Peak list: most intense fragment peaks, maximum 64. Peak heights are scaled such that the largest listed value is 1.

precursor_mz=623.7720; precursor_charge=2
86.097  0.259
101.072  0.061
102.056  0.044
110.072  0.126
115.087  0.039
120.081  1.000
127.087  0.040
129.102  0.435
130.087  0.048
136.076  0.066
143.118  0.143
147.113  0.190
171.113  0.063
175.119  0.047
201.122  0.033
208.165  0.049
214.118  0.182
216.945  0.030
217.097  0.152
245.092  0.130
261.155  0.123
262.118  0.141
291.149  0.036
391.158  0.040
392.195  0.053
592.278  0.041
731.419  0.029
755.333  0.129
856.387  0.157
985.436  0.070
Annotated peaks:
- immonium E, 102.056
- immonium F, 120.081
- y1-18, 129.102
- y1-17, 130.087
- immonium Y, 136.076
- y1, 147.113
- b2-17, 245.092
- y2, 261.155
- b2, 262.118
- b3, 391.158
- y3, 392.195
- y5, 592.278
- y6, 755.333
- y7, 856.387
- y8, 985.436
Sequence: FNETYAEMNK [0.99]
PTMs: none; Error: -3.3 ppm; Intensity explained: 67%; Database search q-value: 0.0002; Source protein: Cytochrome c oxidase subunit 4 isoform 1, mitochondrial (LOC100222254, A0A674HPN4); Species: Taeniopygia guttata; Observed mass: 1245.529 Da

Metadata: The sample was sourced from Taeniopygia guttata. Recorded for this sample: run type: fraction series; extract: RIPA buffer protein extract, SDS-PAGE in-gel tryptic digest. The digestion used trypsin. How were the spectra acquired? On Q Exactive, using HCD.